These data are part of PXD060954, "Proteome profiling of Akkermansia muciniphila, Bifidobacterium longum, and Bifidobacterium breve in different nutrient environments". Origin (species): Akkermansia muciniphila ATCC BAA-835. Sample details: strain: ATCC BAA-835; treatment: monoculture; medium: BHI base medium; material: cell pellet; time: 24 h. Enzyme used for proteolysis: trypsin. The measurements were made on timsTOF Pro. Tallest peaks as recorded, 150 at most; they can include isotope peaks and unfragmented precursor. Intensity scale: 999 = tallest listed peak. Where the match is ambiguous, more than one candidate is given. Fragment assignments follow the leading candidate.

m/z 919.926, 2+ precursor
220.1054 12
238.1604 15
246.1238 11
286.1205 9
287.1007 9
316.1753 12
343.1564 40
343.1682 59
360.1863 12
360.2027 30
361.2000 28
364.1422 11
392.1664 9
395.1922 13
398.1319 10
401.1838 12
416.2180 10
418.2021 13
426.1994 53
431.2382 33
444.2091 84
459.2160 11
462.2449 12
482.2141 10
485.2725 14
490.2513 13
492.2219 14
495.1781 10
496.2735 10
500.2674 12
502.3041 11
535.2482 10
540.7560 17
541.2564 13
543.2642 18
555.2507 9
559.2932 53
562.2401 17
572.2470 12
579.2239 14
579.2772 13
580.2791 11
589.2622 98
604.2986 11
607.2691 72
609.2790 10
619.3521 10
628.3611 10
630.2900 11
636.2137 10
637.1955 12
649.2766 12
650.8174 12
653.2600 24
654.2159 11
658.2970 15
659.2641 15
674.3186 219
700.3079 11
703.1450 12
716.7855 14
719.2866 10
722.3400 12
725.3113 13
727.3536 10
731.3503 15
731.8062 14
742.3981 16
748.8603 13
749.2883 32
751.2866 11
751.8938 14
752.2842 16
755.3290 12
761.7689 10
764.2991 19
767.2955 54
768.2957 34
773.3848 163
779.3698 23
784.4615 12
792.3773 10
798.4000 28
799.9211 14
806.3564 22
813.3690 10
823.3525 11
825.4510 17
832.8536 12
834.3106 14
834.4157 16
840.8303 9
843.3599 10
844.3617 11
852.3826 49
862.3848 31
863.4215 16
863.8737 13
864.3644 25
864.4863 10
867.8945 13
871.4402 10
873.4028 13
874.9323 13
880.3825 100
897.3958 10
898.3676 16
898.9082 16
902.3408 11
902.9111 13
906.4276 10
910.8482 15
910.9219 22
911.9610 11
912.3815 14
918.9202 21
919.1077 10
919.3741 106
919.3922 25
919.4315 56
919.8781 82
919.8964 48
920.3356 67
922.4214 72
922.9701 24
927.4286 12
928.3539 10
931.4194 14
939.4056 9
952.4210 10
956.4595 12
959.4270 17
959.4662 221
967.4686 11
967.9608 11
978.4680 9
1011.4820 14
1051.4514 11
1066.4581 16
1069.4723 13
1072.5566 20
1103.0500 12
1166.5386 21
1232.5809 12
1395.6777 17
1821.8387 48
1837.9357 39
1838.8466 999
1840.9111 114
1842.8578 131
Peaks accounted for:
ion	m/z
y3+ +GQR	360.2027
y4+ +A	431.2382
y5+ +Q	559.2932
y6+ +D	674.3186
y7+ +V	773.3848
y8+ +W	959.4662
y9+ +I	1072.5566
y10+ +C[Carbamidomethyl]	1232.5809
y12++ +TY	748.8603
y13++ +D	806.3564
b3+ +IND	343.1564
b4+ +T	444.2091
b5+ +Y	607.2691
b6+ +C[Carbamidomethyl]	767.2955
b7+ +I	880.3825
b8+ +W	1066.4581
y3-NH3+	343.1682
b4-H2O+	426.1994
b5-H2O+	589.2622
b6-H2O+	749.2883
b7-H2O+	862.3848
a5+	579.2772
a7+	852.3826
precursor-H2O++	910.9219
precursor+	1838.8466
b6+ M+1	768.2957
Peptide call: INDTYC[Carbamidomethyl]IWVDQAGQR
Certainty: confident, 99%
Not ruled out: none
Backbone bonds with an ion: 11 of 14
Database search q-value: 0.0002
Observed mass: 1837.837 Da
Cleavage: one end was not made by the enzyme
Residues whose order the peaks leave open: I1-N2, G13-R15